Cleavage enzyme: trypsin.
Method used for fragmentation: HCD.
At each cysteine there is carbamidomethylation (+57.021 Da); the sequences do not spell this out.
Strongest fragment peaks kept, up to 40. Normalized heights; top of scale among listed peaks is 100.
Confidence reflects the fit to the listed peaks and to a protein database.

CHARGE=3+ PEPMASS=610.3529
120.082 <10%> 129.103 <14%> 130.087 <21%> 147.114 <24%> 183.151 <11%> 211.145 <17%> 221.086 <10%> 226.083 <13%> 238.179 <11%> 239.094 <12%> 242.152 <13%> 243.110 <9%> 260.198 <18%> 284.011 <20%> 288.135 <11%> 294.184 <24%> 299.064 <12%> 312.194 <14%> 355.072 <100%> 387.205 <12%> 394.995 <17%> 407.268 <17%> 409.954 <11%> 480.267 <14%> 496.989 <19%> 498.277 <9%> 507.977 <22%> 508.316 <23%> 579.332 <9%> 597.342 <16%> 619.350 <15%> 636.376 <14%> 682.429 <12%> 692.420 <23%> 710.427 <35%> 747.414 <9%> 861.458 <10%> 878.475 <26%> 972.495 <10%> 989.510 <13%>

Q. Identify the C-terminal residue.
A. K, that is, lysine.

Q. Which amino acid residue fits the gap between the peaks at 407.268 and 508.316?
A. It works out to 101.048, which fits threonine (T) (residue mass 101.048).

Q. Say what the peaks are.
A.
| m/z | ion |
|---|---|
| 147.114 | y1 +K |
| 260.198 | y2 +L |
| 407.268 | y3 +F |
| 508.316 | y4 +T |
| 636.376 | y5 +Q |
| 878.475 | y7 +NQ |
| 211.145 | b2 +LP |
| 710.427 | b6 |
| 129.103 | y1-H2O |
| 130.087 | y1-NH3 |
| 619.350 | y5-NH3 |
| 747.414 | y6-NH3 |
| 861.458 | y7-NH3 |
| 989.510 | y8-NH3 |
| 692.420 | b6-H2O |
| 183.151 | a2 |
| 682.429 | a6 |
| 242.152 | int LQ |
| 243.110 | int QN |
| 288.135 | int TW |
| 294.184 | int PLT-H2O |
| 312.194 | int PLT |
| 387.205 | int TWV |
| 498.277 | int PLTW |
| 597.342 | int PLTWV |
| 120.082 | imm(F) |

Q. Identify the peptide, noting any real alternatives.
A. LPLTWVLQNQQTFLK
Confidence: almost certain

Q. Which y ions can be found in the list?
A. y1, y2, y3, y4, y5 and y7.